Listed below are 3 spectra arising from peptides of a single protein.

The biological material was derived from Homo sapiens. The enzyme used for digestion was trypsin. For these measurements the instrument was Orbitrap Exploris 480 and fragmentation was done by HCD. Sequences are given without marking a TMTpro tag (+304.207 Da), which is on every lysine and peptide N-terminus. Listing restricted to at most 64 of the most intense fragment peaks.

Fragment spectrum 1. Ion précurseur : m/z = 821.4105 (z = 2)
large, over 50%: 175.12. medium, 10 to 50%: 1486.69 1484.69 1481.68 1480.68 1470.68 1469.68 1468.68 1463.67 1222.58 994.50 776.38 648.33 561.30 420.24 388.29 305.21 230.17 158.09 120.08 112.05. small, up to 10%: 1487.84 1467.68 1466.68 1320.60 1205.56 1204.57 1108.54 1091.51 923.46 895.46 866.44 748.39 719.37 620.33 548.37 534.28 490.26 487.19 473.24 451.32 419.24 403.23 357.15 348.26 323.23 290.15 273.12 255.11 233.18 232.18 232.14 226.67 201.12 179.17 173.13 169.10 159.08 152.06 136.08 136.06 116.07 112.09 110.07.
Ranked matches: {"DNNQFASASLDR": 0.99}
Fragment ions:
175.12 y1
1222.58 y11
776.38 b4
305.21 cleaved tag
158.09 y1-NH3
420.24 b1
120.08 imm F
994.50 b6
648.33 b3
561.30 y5
112.09 imm R-NH3
866.44 y8
273.12 y2-NH3
490.26 y4
923.46 b5
1205.56 y11-NH3
1108.54 y10
1091.51 y10-NH3
719.37 y7
534.28 b2
620.33 a3
290.15 y2
473.24 y4-NH3
895.46 a5
1204.57 y11-H2O
173.13 SL-CO internal
357.15 NNQ internal
403.23 y3
748.39 a4
159.08 AS internal
201.12 SL internal

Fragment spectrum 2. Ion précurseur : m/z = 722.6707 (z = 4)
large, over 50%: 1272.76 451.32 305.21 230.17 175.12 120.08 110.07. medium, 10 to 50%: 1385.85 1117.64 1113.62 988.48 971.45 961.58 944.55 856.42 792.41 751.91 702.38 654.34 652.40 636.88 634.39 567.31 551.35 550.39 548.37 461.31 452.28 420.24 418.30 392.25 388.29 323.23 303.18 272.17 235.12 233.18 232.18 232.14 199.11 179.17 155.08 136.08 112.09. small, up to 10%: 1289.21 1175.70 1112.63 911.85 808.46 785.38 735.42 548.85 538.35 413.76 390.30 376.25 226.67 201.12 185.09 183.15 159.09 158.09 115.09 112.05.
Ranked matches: {"DFSMADKVLPTIPKEQR": 0.99}
Fragment ions:
120.08 imm F
1272.76 y8
305.21 cleaved tag
175.12 y1
961.58 y5
303.18 y2
971.45 b6
420.24 b1
392.25 a1
1385.85 y9
654.34 b3
702.38 b7++
636.88 y8++
751.91 b8++
944.55 y5-NH3
112.09 imm R-NH3
856.42 b5
567.31 b2
1175.70 y7
808.46 b9++
158.09 y1-NH3
785.38 b4

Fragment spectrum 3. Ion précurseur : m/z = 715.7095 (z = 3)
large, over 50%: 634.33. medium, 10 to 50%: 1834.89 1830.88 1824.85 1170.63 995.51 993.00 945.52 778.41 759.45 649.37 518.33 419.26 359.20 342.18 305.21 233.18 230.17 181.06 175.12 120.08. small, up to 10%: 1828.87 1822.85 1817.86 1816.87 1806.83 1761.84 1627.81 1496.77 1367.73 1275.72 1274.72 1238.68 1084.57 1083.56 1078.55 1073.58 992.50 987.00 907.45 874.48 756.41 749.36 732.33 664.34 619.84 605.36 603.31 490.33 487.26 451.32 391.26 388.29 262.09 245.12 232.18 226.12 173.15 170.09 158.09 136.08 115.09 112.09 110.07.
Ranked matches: {"NVMEEGKDFQPSR": 0.99}
Fragment ions:
634.33 y5
175.12 y1
419.26 b1
359.20 y3
518.33 b2
342.18 y3-NH3
305.21 cleaved tag
778.41 b4
649.37 b3
120.08 imm F
749.36 y6
490.33 a2
487.26 y4
907.45 b5
112.09 imm R-NH3
245.12 y2-NH3
158.09 y1-NH3
226.12 QP internal
756.41 b8++
1496.77 y10
1627.81 y11
732.33 y6-NH3
605.36 GKD internal
1238.68 y8
391.26 a1
619.84 y8++
1367.73 y9

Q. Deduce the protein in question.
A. Coatomer subunit beta' (COPB2, P35606).

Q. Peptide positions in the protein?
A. DNNQFASASLDR (154-165), DFSMADKVLPTIPKEQR (602-618), NVMEEGKDFQPSR (834-846).

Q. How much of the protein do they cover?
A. In residues: 42 of 906, or 5%.